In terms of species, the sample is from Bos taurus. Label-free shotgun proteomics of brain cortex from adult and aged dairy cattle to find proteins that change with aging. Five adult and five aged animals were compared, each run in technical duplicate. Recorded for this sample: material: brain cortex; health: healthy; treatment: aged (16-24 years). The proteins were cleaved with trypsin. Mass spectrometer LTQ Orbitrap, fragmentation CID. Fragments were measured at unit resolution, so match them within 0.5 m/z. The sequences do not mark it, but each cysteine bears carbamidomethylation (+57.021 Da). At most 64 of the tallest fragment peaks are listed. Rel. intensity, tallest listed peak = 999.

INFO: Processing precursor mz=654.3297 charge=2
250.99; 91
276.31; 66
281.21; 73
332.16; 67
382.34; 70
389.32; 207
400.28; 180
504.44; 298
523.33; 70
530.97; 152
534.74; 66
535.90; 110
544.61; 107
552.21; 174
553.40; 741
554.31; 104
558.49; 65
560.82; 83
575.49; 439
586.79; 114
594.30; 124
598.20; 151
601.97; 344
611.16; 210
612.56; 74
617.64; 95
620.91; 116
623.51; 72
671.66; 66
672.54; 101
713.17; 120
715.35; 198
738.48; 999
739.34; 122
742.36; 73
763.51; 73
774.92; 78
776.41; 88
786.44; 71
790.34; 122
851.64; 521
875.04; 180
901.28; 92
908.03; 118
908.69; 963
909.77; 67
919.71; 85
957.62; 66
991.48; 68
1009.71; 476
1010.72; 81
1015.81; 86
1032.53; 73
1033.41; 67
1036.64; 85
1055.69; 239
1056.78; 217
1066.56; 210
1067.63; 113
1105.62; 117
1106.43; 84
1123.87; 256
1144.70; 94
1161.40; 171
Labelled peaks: y2 at 276.31 | b3-H2O at 281.21 | b4-H2O at 382.34 | y3 at 389.32 | b4 at 400.28 | y4 at 504.44 | b6-NH3 or y10-H2O^2 at 553.40 | y5-NH3 at 558.49 | y5 at 575.49 | y11-H2O^2 at 601.97 | y11^2 at 611.16 | y6 at 738.48 | y6 13C at 739.34 | b8-H2O at 786.44 | y7 at 851.64 | y8 at 908.69 | y8 13C at 909.77 | b9 at 919.71 | y9 at 1009.71 | y9 13C at 1010.72 | b10 at 1032.53 | y10-H2O at 1105.62 | y10-H2O 13C at 1106.43 | y10 at 1123.87 | b11-NH3 at 1144.70
Assignment: SPNTGLYAN[+0.9840]LEK
P(correct): 0.99
Other candidates: nothing close
Elemental formula: C57H90N14O21
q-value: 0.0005
Protein's organism: Bos taurus
Measured neutral mass: 1306.645 Da